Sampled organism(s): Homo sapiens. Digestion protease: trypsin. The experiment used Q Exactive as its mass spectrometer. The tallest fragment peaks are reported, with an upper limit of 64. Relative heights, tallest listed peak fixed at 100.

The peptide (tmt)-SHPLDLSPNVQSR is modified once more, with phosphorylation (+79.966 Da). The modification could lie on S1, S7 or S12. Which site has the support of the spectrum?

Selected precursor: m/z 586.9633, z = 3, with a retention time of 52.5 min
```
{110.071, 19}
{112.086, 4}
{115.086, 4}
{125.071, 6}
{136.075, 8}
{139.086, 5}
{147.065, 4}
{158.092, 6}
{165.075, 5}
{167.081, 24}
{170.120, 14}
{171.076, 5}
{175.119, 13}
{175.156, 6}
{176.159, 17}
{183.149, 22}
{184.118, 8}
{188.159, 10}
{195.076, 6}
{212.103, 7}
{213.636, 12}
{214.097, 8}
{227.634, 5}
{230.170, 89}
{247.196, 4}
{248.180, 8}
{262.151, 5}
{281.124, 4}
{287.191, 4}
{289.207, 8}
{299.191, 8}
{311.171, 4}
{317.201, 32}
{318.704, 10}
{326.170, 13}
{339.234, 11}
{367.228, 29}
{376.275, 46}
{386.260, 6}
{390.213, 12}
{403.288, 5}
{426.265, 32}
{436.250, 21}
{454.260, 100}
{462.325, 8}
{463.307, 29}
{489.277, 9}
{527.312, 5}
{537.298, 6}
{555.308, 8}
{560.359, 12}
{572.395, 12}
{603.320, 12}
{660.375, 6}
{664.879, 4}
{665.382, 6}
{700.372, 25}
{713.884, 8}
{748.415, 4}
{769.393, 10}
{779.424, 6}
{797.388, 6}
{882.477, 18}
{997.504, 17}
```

The location is S7: (tmt)-SHPLDLS(ph)PNVQSR. Checked against y2 at 262.151, y4 at 489.277 and y5 at 603.320: S7 fits, no fit for S12. The ions b1 at 317.201, b2 at 454.260 and b5 at 779.424 fit S7 and not S1.

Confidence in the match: very high, 99%
Fragment matches: 110.071 = imm(H) | 112.086 = imm(R-NH3) | 158.092 = y1-NH3 | 175.119 = y1 | 227.634 = b2 2+ | 230.170 = intact tag | 262.151 = y2 | 289.207 = a1 | 311.171 = PNV internal | 317.201 = b1 | 326.170 = PLD internal | 390.213 = y3 | 426.265 = a2 | 436.250 = b2-H2O | 454.260 = b2 | 489.277 = y4 | 603.320 = y5 | 700.372 = y6 | 769.393 = y7-H3PO4 | 779.424 = b5 | 882.477 = y8-H3PO4 | 997.504 = y9-H3PO4